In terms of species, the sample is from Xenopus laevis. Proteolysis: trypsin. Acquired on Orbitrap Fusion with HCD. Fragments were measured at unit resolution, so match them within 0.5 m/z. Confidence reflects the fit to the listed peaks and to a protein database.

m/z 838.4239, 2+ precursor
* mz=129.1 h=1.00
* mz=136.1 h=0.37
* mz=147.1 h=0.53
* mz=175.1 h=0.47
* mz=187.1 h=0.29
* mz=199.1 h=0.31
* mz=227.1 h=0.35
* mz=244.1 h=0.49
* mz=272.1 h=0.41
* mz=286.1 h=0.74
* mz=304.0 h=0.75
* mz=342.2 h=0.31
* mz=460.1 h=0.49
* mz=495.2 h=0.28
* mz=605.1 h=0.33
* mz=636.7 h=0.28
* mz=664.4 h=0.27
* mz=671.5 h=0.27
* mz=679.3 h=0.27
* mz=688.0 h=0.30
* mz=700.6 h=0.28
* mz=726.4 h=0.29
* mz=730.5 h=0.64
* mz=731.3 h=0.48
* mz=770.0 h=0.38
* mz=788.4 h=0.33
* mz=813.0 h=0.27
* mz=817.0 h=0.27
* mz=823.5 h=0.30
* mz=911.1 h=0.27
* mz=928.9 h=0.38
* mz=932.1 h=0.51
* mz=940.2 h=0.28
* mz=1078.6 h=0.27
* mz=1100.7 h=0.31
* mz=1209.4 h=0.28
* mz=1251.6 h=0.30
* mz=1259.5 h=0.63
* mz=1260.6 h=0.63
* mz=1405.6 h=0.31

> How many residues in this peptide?
Number of residues: 16.

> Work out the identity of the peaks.
129.1	y1-18
147.1	y1
175.1	b2
286.1	b3-18
304.0	b3
460.1	y4
726.4	b8-18
932.1	y8
1259.5	y12
1260.6	y12 M+1

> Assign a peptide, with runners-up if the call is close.
1) SSELGGNVDEVESLIK, 0.99

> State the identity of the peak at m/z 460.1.
The peak at m/z 460.1 comes from y4, that is, the last 4 residues (SLIK), charge 1+.

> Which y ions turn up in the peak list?
y1, y4, y8 and y12.

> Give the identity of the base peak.
The ion observed at m/z 129.1 is y1-18. It represents the last residue (K), charge 1+ after loss of water.